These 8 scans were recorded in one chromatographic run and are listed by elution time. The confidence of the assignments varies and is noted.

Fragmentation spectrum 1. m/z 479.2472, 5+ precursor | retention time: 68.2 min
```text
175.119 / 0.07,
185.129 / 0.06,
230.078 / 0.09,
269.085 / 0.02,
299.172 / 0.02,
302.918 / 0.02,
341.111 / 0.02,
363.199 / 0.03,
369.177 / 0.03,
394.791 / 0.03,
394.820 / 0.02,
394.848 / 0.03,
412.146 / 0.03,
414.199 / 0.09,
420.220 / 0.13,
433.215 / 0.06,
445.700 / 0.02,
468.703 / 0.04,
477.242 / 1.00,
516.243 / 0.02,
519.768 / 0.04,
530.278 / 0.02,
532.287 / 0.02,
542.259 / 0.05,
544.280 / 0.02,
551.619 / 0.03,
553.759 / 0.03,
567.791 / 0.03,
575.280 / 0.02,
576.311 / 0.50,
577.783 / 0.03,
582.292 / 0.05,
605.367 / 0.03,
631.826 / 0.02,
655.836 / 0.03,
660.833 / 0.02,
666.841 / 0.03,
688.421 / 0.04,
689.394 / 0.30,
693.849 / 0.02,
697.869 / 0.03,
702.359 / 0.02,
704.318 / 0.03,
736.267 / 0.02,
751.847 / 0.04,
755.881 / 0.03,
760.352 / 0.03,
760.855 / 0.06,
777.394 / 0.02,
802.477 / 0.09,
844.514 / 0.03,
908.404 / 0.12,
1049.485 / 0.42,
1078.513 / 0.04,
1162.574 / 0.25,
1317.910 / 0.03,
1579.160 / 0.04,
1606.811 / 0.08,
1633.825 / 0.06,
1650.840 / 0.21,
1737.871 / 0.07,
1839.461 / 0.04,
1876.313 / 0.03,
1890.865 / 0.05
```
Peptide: ALNDAGISPDKIDEILLVGGSTR with a calcium ion in place of two protons (+37.947 Da) (unlocalised)
Confidence: 0.90
Peak labels:
ion	m/z
y_1	175.119
b_2	185.129
internal ND	230.078
b_3	299.172
y_3	363.199
b_4	414.199
y_4	420.220
y_5	477.242
b_6	542.259
y_6	576.311
b_13++	655.836
y_7	689.394
y_14++	777.394
y_8	802.477
y_15-NH3	1633.825
y_15	1650.840
y_16	1737.871

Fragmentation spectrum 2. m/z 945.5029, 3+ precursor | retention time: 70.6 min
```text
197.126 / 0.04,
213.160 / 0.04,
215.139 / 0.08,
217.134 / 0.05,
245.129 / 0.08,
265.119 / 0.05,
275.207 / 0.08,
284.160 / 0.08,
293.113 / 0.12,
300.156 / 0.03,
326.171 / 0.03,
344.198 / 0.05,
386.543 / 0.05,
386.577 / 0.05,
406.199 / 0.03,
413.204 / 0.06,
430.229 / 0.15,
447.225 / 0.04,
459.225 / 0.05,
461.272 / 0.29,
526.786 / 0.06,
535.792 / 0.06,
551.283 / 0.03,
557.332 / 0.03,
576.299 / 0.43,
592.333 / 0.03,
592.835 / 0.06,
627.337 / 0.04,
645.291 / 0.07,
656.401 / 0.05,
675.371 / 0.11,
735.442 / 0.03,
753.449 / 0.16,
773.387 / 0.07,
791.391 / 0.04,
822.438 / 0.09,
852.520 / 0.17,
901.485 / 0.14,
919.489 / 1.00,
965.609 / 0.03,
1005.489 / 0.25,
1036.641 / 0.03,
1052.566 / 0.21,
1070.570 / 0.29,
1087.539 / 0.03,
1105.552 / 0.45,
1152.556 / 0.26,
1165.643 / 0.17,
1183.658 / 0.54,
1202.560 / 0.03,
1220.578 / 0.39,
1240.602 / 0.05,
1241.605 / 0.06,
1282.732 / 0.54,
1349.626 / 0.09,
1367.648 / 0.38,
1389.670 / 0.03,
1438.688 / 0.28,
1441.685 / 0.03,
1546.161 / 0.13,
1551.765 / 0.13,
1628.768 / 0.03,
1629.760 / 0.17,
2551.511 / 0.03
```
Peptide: ITSEPVKDLSLVLAFDGEPFVN(+0.98)GEKK at M+1
Confidence: 0.90
Chemical formula: C129H205N29O42
Peak labels:
ion	m/z
b_2-H2O	197.126
internal LV	213.160
b_2	215.139
internal PF-CO	217.134
internal PF	245.129
y_2	275.207
b_3-H2O	284.160
internal EPV	326.171
internal PFV	344.198
b_4-H2O	413.204
internal LAFD	447.225
internal PFVN(+0.98)	459.225
y_4	461.272
b_10-H2O++	526.786
b_10++	535.792
y_5	576.299
b_11++	592.333
b_11++ isotope	592.835
b_6	627.337
internal PFVN(+0.98)GE	645.291
y_6	675.371
y_7	822.438
y_8-H2O	901.485
y_8	919.489
b_10-H2O	1052.566
b_10	1070.570
y_10-H2O	1087.539
y_10	1105.552
b_11-H2O	1165.643
b_11	1183.658
y_11-H2O	1202.560
y_11	1220.578
b_12	1282.732
y_12-H2O	1349.626
y_12	1367.648
y_13	1438.688
y_14	1551.765

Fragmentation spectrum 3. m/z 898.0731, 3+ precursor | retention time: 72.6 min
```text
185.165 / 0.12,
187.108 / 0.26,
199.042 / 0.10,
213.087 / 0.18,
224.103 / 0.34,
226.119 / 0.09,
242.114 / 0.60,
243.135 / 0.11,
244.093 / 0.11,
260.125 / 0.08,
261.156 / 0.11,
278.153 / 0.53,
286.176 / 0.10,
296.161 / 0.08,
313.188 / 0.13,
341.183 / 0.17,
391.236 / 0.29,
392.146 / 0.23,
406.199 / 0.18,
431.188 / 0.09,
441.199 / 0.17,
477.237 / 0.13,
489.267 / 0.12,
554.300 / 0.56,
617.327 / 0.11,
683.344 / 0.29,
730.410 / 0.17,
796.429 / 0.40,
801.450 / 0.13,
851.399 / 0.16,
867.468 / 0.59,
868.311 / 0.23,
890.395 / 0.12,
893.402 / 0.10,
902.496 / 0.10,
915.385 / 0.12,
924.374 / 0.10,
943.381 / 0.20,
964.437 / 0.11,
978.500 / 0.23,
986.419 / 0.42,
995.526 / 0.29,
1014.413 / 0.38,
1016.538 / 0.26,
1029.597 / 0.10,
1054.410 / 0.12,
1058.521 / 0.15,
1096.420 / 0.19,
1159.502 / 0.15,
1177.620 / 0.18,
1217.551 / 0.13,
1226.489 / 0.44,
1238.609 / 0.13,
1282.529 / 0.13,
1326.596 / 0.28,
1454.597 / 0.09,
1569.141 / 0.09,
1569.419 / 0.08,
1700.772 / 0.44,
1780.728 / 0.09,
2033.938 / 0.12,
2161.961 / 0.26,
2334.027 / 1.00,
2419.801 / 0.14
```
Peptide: ATSVGDEGGFAPDLDNEQALEYIMK and a sodium ion in place of a proton (+21.982 Da), position not fixed by the fragments
Confidence: 0.90
Peak labels:
ion	m/z
internal SV	187.108
b_3-H2O	242.114
internal LE	243.135
internal NE	244.093
b_3	260.125
y_2	278.153
internal QAL	313.188
b_4-H2O	341.183
y_3	391.236
internal LEY	406.199
internal ALEY	477.237
y_8-H2O++	489.267
y_4	554.300
y_5	683.344
y_6	796.429
y_7	867.468
y_8-NH3	978.500
y_8	995.526
b_13	1226.489
y_10	1238.609
b_15	1454.597
y_14	1700.772
y_19	2161.961
y_21	2334.027

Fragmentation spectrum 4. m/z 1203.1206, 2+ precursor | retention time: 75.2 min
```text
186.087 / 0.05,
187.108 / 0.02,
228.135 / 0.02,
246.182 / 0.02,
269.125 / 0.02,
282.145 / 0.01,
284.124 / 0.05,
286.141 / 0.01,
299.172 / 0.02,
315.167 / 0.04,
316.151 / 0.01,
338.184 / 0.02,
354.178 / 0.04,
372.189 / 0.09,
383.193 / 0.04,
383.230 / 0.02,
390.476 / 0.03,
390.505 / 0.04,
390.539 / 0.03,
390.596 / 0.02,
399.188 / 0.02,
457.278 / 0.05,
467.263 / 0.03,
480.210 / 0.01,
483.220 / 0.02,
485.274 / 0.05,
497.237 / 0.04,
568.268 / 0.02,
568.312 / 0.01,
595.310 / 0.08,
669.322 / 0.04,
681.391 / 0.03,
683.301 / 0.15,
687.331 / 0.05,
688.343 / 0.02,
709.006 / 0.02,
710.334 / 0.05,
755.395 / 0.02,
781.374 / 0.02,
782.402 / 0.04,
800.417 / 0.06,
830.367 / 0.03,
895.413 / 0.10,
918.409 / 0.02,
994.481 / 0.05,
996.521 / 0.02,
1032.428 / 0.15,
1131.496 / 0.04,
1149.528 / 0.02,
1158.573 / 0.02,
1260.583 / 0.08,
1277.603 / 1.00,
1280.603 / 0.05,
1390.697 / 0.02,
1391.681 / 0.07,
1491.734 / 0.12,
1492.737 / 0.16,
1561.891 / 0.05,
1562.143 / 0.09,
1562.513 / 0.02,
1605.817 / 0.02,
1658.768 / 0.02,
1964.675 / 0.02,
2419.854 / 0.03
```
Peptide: SVQGISDLITIPGEVNADFSDVK at M+1
Confidence: 0.99
Chemical formula: C105H170N26O38
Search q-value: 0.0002
Peak labels:
ion	m/z
internal QG	186.087
b_2	187.108
internal VQ	228.135
y_2	246.182
internal PGE	284.124
internal GEV	286.141
internal QGI	299.172
b_3	315.167
internal ISD	316.151
b_4-H2O	354.178
b_4	372.189
internal PGEV	383.193
a_5	457.278
b_5-H2O	467.263
b_5	485.274
internal PGEVN	497.237
y_5	595.310
b_7-H2O	669.322
b_7	687.331
y_6	710.334
y_7	781.374
b_8-H2O	782.402
b_8	800.417
y_8	895.413
y_9	994.481
y_12-NH3	1260.583
y_12	1277.603
y_13	1390.697
y_14	1491.734
y_14 isotope	1492.737

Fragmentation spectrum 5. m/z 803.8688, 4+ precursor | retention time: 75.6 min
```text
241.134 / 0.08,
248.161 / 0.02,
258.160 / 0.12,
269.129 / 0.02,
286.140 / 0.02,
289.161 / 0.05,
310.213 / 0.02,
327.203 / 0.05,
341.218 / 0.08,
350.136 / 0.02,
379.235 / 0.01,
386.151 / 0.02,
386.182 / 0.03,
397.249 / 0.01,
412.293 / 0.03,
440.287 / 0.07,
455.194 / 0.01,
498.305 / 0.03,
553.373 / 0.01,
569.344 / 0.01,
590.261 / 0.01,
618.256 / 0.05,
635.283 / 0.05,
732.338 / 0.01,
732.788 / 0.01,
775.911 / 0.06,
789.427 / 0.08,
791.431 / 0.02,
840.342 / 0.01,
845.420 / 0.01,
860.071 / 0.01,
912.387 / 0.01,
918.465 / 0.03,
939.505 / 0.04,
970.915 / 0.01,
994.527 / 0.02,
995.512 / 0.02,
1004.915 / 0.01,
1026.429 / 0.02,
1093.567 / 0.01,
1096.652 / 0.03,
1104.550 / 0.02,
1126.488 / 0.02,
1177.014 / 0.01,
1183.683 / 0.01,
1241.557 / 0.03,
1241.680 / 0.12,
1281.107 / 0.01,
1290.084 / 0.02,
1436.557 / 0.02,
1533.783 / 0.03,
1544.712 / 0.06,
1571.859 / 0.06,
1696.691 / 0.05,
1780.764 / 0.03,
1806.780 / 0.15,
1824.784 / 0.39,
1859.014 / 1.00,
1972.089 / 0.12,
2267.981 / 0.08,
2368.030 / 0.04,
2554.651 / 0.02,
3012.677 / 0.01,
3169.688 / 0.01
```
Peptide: WVDAYPIVSIEDPLDQNDWEGYAHITK with a calcium ion in place of two protons (+37.947 Da); the site is not settled
Confidence: 0.40
Peak labels:
ion	m/z
y_2	248.161
a_2	258.160
internal VDA	286.140
internal PIV	310.213
internal DAY	350.136
internal PIVS	397.249
y_4	498.305
y_5	569.344
b_5	635.283
b_6	732.338
y_7	789.427
b_7	845.420
y_22+++	860.071
y_8	918.465
y_17-NH3++	1026.429
y_9	1104.550
y_19-NH3++	1126.488
y_15-H2O	1806.780
y_15	1824.784
y_20	2368.030

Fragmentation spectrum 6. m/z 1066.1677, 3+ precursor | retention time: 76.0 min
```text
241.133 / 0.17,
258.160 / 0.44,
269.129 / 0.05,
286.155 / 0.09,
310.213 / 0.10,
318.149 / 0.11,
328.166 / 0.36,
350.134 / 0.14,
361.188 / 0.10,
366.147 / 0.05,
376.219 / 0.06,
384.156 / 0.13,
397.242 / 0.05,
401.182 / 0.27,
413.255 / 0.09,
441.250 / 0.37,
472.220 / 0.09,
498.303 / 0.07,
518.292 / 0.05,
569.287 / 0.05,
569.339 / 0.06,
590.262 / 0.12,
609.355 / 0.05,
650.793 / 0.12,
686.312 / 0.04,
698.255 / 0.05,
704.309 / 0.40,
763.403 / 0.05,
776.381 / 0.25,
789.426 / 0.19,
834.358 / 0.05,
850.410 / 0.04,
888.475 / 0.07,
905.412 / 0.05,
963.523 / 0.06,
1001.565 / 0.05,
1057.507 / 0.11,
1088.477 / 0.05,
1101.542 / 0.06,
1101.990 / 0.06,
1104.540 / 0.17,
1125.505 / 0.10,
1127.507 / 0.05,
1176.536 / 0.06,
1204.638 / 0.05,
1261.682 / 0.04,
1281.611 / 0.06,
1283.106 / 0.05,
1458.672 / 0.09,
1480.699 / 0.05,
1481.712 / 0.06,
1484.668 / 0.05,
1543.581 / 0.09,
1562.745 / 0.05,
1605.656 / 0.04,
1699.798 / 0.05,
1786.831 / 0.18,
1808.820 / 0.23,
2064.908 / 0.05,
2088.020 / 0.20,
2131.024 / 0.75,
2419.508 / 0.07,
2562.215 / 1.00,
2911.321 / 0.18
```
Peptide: WVDAYPIVSIEDPLDQNDWEGYAHITK and a sodium ion in place of a proton (+21.982 Da), position not fixed by the fragments
Confidence: 0.40
Peak labels:
ion	m/z
a_2	258.160
b_2	286.155
internal PIV	310.213
internal DAY	350.134
internal PIVS	397.242
b_3	401.182
b_4	472.220
y_4	498.303
y_5	569.339
y_7	789.426
y_9	1104.540
y_20++	1176.536
y_22++	1281.611
y_15	1786.831
y_22	2562.215
y_25	2911.321

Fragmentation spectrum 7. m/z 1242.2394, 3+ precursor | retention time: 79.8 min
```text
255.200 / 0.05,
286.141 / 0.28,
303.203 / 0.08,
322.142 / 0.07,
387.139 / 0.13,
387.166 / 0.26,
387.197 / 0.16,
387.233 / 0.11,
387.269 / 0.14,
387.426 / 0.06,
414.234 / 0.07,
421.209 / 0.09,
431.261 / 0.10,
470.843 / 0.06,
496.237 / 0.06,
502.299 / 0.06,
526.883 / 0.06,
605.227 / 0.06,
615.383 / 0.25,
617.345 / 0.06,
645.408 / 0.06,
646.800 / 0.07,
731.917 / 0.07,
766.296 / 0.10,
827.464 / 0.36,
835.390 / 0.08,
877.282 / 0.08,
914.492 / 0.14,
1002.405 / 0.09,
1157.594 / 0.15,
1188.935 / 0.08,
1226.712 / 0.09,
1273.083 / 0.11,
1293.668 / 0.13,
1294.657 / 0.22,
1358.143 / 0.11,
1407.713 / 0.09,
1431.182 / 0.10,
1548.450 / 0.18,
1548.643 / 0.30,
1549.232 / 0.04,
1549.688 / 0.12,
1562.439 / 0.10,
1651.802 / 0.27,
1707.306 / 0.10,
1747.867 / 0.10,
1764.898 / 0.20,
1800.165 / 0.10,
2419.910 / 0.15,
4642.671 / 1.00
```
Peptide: DIGYTNAEFGLDC(+57.02)DSMAVINMIHN(+0.98)QSPDIAQGVK
Confidence: 0.60
Could also be: DIGYTNAEFGLDC(+57.02)DSMAVINMIHNQ(+0.98)SPDIAQGVK (0.10); DIGYTNAEFGLDC(+57.02)DSMAVINMIHNQSPDIAQGVK at M+1 (0.05); DIGYTN(+0.98)AEFGLDC(+57.02)DSMAVINMIHNQSPDIAQGVK (0.05)
Peak labels (first sequence):
ion	m/z
b_3	286.141
y_3	303.203
internal GYT	322.142
y_8++	414.234
y_4	431.261
internal NMIH	496.237
y_5	502.299
y_6	615.383
y_8	827.464
y_9	914.492
y_11	1157.594
y_12	1294.657
y_13	1407.713
y_26++	1431.182
y_16-H2O	1747.867

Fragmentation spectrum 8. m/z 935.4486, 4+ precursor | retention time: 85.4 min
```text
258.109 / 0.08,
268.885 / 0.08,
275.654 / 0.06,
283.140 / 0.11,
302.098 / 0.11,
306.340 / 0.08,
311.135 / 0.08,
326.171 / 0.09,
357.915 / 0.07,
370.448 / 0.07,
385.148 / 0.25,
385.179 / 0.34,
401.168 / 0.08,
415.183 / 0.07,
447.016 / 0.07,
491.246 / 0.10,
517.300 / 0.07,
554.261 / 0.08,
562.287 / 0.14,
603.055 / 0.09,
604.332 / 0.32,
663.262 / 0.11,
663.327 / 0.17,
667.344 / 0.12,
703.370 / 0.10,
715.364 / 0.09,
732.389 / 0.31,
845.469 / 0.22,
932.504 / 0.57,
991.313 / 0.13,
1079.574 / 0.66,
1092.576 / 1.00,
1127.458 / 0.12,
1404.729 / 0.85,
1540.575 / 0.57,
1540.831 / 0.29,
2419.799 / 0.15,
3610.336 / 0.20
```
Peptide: IADDVDFEGSVQMLQDTINQN(+0.98)PDIFSIQSEQLK
Confidence: 0.30
Could also be: IADDVDFEGSVQMLQDTIN(+0.98)QNPDIFSIQSEQLK (0.30); IADDVDFEGSVQ(+0.98)MLQDTINQNPDIFSIQSEQLK (0.05); IADDVDFEGSVQMLQ(+0.98)DTINQNPDIFSIQSEQLK (0.05)
Peak labels (first sequence):
ion	m/z
internal ADD	302.098
internal PDI	326.171
internal ADDV	401.168
b_4	415.183
y_4	517.300
y_5	604.332
y_6-NH3	715.364
y_6	732.389
y_7	845.469
y_8	932.504
y_9	1079.574
y_12	1404.729

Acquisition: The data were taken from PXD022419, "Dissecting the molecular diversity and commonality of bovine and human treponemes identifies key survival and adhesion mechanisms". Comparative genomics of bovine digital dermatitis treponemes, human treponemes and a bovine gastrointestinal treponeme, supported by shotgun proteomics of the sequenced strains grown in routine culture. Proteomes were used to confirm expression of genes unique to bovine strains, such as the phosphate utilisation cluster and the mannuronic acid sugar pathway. Conditions of this sample: organism: Treponema phagedenis; material: cell pellet. The peptides result from digestion with trypsin. The instrument used was Q Exactive.